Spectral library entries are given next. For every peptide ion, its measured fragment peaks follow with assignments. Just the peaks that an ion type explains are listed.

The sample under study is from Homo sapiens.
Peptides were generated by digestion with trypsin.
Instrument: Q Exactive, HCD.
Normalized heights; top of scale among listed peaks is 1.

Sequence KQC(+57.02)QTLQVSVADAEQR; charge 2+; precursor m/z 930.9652
175.12: 0.21 (y1)
239.15: 0.16 (b2-H2O)
240.13: 0.15 (b2-NH3)
257.16: 0.12 (b2)
289.10: 0.17 (internal QC(+57.02))
303.18: 0.36 (y2)
390.14: 0.10 (internal C(+57.02)QT)
503.26: 0.85 (y4)
528.22: 0.08 (b4-NH3)
618.28: 0.18 (y5)
629.27: 0.07 (b5-NH3)
689.32: 0.30 (y6)
731.39: 0.08 (a6)
741.36: 0.07 (b6-H2O)
759.38: 0.15 (b6)
788.39: 0.20 (y7)
857.91: 0.08 (y15-H2O++)
858.41: 0.11 (y15-H2O++ 13C)
875.42: 1.00 (y8)
921.96: 0.10 (precursor-H2O++)
922.45: 0.28 (precursor-NH3++)
974.49: 0.70 (y9)
986.50: 0.17 (b8)
1085.52: 0.20 (y10-NH3)
1102.55: 0.69 (y10)
1215.63: 0.52 (y11)
1316.68: 0.52 (y12)
1358.67: 0.08 (b12)
1427.72: 0.10 (y13-NH3)
1444.74: 0.24 (y13)
1587.74: 0.09 (y14-NH3)
1604.77: 0.63 (y14)
1715.80: 0.10 (y15-NH3)
Confidence in the match: near certain

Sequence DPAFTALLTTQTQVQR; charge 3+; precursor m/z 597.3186
141.10: 0.05 (internal PA-CO)
169.10: 0.12 (internal PA)
173.09: 0.09 (internal TA)
175.12: 0.20 (y1)
185.09: 0.31 (a2)
195.08: 0.07 (b2-H2O)
212.10: 0.06 (internal TQ-H2O)
213.09: 0.29 (b2)
230.11: 0.17 (internal TQ)
266.11: 0.09 (b3-H2O)
284.12: 0.39 (b3)
286.15: 0.11 (y2-NH3)
286.18: 0.09 (internal TAL)
302.15: 0.14 (internal AFT-H2O)
303.18: 0.18 (y2)
316.16: 0.11 (internal PAF)
320.16: 0.09 (internal AFT)
371.20: 0.09 (y6-H2O++)
402.24: 0.26 (y3)
403.20: 0.07 (a4)
431.19: 0.11 (b4)
433.24: 0.04 (internal FTAL)
488.25: 0.09 (internal PAFTA)
513.27: 0.09 (y4-NH3)
514.23: 0.07 (b5-H2O)
530.30: 0.36 (y4)
532.24: 0.12 (b5)
585.26: 0.26 (b6-H2O)
601.33: 0.10 (internal PAFTAL)
603.27: 0.37 (b6)
613.34: 0.05 (y5-H2O)
614.33: 0.05 (y5-NH3)
631.35: 1.00 (y5)
688.36: 0.06 (a7)
698.35: 0.07 (b7-H2O)
716.36: 0.51 (b7)
741.40: 0.13 (y6-H2O)
742.38: 0.20 (y6-NH3)
759.41: 0.57 (y6)
829.44: 0.13 (b8)
842.45: 0.11 (y7-H2O)
860.45: 0.43 (y7)
943.49: 0.13 (y8-H2O)
961.50: 0.34 (y8)
1074.59: 0.06 (y9)
Confidence in the match: near certain